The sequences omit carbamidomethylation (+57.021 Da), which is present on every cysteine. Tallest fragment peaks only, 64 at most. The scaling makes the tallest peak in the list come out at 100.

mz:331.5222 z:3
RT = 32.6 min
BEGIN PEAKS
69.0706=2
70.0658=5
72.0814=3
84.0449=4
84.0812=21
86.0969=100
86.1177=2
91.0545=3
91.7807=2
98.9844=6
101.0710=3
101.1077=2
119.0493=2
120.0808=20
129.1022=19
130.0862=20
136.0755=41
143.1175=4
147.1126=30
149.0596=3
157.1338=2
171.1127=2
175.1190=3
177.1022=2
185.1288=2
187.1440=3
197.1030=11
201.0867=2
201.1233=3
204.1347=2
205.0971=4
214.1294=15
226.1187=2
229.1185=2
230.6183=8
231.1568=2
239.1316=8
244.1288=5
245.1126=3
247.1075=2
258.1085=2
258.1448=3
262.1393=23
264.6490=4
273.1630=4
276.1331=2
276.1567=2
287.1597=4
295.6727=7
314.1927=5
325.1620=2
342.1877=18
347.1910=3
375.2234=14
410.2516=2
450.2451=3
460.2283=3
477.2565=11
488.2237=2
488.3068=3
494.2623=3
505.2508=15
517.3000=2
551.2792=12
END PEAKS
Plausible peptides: {"GRQYLLDK": "99%"}
Elemental formula: C44H73N13O13 | Calculated mass: 991.5451 Da | Error: -0.3 ppm | Matched intensity: 71% | Backbone bonds with an ion: 6 of 7 | From protein: Gamma-crystallin S (Crygs, O35486) | Neutral mass: 991.545 Da | Residues whose order the peaks leave open: G1-R2
Fragment matches:
- y1, 147.1126
- y2, 262.1393
- y3, 375.2234
- y4, 488.3068
- b2, 214.1294
- b3, 342.1877
- b4, 505.2508
- y1-H2O, 129.1022
- y1-NH3, 130.0862
- y2-H2O, 244.1288
- y2-NH3, 245.1126
- b2-NH3, 197.1030
- b3-NH3, 325.1620
- b4-NH3, 488.2237
- a3, 314.1927
- a4, 477.2565
- internal LD-CO, 201.1233
- internal LD, 229.1185
- imm(Q-NH3), 84.0449
- imm(K-NH3), 84.0812
- imm(L/I), 86.0969
- imm(Q), 101.0710
- imm(K), 101.1077
- imm(Y), 136.0755

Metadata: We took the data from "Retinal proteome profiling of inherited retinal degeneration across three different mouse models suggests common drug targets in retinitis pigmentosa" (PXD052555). The sample comes from Mus musculus. Sample details: material: retina; genotype: Pde6b rd10 homozygous; health: retinitis pigmentosa model; time: postnatal day 38; setting: dark rearing to postnatal day 28, then cyclic light rearing for 9 days; sex: female. Enzyme: trypsin. Acquisition: HCD on Q Exactive.